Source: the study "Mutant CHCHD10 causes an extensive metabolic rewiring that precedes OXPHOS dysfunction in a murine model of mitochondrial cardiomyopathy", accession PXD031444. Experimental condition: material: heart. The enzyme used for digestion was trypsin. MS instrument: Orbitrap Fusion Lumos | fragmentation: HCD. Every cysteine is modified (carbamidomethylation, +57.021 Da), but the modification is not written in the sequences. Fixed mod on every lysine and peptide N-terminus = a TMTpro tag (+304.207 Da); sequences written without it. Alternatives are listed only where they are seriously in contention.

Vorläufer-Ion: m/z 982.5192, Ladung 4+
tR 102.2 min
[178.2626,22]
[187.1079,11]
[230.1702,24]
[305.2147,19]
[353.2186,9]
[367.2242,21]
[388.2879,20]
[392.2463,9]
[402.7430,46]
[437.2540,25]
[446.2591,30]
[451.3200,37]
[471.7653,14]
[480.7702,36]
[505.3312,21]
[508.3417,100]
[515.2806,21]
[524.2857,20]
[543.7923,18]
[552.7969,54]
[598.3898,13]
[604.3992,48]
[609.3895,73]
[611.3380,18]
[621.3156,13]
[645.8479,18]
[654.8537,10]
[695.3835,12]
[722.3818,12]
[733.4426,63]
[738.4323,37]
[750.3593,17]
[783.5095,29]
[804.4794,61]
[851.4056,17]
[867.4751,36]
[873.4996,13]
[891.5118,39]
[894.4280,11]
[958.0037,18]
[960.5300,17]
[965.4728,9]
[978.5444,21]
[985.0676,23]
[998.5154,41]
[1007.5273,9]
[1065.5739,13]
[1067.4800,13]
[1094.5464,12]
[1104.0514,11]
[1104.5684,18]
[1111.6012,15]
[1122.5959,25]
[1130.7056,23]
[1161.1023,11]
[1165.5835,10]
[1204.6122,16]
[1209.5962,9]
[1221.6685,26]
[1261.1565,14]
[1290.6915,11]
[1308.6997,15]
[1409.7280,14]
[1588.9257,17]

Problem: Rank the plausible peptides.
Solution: SLVEASSSGVSVLSLCEKGDAMIMEETGK - almost certain

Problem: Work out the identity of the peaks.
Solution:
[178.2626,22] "none"
[187.1079,11] "internal VS"
[230.1702,24] "none"
[305.2147,19] "intact tag"
[353.2186,9] "none"
[367.2242,21] "none"
[388.2879,20] "none"
[392.2463,9] "b1"
[402.7430,46] "none"
[437.2540,25] "none"
[446.2591,30] "none"
[451.3200,37] "y1"
[471.7653,14] "none"
[480.7702,36] "none"
[505.3312,21] "b2"
[508.3417,100] "y2"
[515.2806,21] "none"
[524.2857,20] "none"
[543.7923,18] "none"
[552.7969,54] "none"
[598.3898,13] "none"
[604.3992,48] "b3"
[609.3895,73] "y3"
[611.3380,18] "none"
[621.3156,13] "none"
[645.8479,18] "none"
[654.8537,10] "none"
[695.3835,12] "none"
[722.3818,12] "internal CEK"
[733.4426,63] "b4"
[738.4323,37] "y4"
[750.3593,17] "none"
[783.5095,29] "none"
[804.4794,61] "b5"
[851.4056,17] "none"
[867.4751,36] "y5"
[873.4996,13] "b6-H2O"
[891.5118,39] "b6"
[894.4280,11] "none"
[958.0037,18] "none"
[960.5300,17] "b7-H2O"
[965.4728,9] "none"
[978.5444,21] "b7"
[985.0676,23] "none"
[998.5154,41] "y6"
[1007.5273,9] "none"
[1065.5739,13] "b8"
[1067.4800,13] "none"
[1094.5464,12] "none"
[1104.0514,11] "y14++"
[1104.5684,18] "none"
[1111.6012,15] "y7"
[1122.5959,25] "b9"
[1130.7056,23] "none"
[1161.1023,11] "none"
[1165.5835,10] "none"
[1204.6122,16] "none"
[1209.5962,9] "none"
[1221.6685,26] "b10"
[1261.1565,14] "none"
[1290.6915,11] "b11-H2O"
[1308.6997,15] "b11"
[1409.7280,14] "none"
[1588.9257,17] "none"

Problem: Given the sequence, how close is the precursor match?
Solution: Computed m/z 982.5200, giving -0.8 ppm error.

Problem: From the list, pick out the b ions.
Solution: b1, b2, b3, b4, b5, b6, b7, b8, b9, b10 and b11.

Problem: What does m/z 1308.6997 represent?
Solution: m/z 1308.6997 is labelled b11, which refers to the first 11 residues (SLVEASSSGVS), charge 1+.

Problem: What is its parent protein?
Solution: Proliferation-associated protein 2G4 (Pa2g4, P50580), residues 34 to 62.